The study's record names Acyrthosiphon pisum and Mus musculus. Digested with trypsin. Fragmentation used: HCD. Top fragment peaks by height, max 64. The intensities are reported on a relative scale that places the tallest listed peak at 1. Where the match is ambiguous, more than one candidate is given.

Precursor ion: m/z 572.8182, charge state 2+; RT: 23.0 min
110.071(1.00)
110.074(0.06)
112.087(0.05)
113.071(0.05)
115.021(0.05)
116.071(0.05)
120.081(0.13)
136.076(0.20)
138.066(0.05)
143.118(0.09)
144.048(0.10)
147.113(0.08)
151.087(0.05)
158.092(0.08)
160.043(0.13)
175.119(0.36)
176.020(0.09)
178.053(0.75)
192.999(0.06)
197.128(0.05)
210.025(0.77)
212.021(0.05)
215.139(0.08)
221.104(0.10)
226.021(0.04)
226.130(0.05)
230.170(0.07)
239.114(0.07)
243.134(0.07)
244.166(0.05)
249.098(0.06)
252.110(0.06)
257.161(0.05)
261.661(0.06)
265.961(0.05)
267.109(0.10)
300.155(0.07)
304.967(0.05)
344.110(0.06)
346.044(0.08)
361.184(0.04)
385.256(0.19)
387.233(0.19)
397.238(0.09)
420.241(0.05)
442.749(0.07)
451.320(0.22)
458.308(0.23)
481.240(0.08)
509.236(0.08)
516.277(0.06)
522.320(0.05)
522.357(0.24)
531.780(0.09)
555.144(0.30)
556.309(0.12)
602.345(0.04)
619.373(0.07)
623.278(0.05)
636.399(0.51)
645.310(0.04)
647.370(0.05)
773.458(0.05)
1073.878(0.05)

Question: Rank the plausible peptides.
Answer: IEEHNAK(tmtpro)
ID confidence: 0.99
Lower-ranked matches: none found

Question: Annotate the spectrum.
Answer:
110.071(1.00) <immonium H>
110.074(0.06) <unassigned>
112.087(0.05) <unassigned>
113.071(0.05) <unassigned>
115.021(0.05) <unassigned>
116.071(0.05) <unassigned>
120.081(0.13) <unassigned>
136.076(0.20) <unassigned>
138.066(0.05) <unassigned>
143.118(0.09) <unassigned>
144.048(0.10) <unassigned>
147.113(0.08) <unassigned>
151.087(0.05) <unassigned>
158.092(0.08) <unassigned>
160.043(0.13) <unassigned>
175.119(0.36) <unassigned>
176.020(0.09) <unassigned>
178.053(0.75) <unassigned>
192.999(0.06) <unassigned>
197.128(0.05) <unassigned>
210.025(0.77) <unassigned>
212.021(0.05) <unassigned>
215.139(0.08) <a2>
221.104(0.10) <unassigned>
226.021(0.04) <unassigned>
226.130(0.05) <unassigned>
230.170(0.07) <unassigned>
239.114(0.07) <unassigned>
243.134(0.07) <b2>
244.166(0.05) <unassigned>
249.098(0.06) <unassigned>
252.110(0.06) <unassigned>
257.161(0.05) <unassigned>
261.661(0.06) <unassigned>
265.961(0.05) <unassigned>
267.109(0.10) <unassigned>
300.155(0.07) <unassigned>
304.967(0.05) <unassigned>
344.110(0.06) <unassigned>
346.044(0.08) <unassigned>
361.184(0.04) <unassigned>
385.256(0.19) <unassigned>
387.233(0.19) <y4 2+>
397.238(0.09) <unassigned>
420.241(0.05) <unassigned>
442.749(0.07) <y5-H2O 2+>
451.320(0.22) <y1>
458.308(0.23) <unassigned>
481.240(0.08) <a4>
509.236(0.08) <b4>
516.277(0.06) <y6 2+>
522.320(0.05) <unassigned>
522.357(0.24) <y2>
531.780(0.09) <unassigned>
555.144(0.30) <unassigned>
556.309(0.12) <unassigned>
602.345(0.04) <unassigned>
619.373(0.07) <y3-NH3>
623.278(0.05) <b5>
636.399(0.51) <y3>
645.310(0.04) <unassigned>
647.370(0.05) <unassigned>
773.458(0.05) <y4>
1073.878(0.05) <unassigned>

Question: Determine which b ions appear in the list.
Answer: b2, b4 and b5.

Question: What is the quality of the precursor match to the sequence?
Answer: +0.8 ppm, based on a calculated m/z of 572.8177.